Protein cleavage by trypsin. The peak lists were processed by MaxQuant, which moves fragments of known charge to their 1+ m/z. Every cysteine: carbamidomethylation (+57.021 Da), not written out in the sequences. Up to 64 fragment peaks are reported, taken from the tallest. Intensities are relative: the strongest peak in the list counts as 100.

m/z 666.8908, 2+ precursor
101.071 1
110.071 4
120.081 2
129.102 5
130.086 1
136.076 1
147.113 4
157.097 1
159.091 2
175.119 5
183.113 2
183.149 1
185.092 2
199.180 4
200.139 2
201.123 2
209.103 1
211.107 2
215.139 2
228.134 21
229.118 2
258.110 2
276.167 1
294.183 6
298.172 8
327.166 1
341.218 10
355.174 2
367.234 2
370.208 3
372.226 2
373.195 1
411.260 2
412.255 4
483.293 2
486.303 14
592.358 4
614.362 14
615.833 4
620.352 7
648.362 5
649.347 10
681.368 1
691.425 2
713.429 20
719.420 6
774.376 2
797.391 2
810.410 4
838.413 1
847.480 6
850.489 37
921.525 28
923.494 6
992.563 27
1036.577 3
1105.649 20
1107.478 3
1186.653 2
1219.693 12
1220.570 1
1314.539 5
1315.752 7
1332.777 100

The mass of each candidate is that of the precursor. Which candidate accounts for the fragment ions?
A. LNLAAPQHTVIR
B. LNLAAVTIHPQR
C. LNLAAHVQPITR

The answer is C, LNLAAHVQPITR.

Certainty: 0.99
Ion assignments:
101.07 → imm. Q
110.07 → imm. H
175.12 → y1
200.14 → a2
209.10 → AH internal
211.11 → b2-17
215.14 → IT internal
228.13 → b2
276.17 → y2
341.22 → b3
370.21 → NLAA internal
372.23 → y3-17
412.26 → b4
483.29 → b5
486.30 → y4
592.36 → a6
614.36 → y5
620.35 → b6
691.43 → a7
713.43 → y6
719.42 → b7
847.48 → b8
850.49 → y7
921.53 → y8
992.56 → y9
1105.65 → y10
1219.69 → y11
1332.78 → prec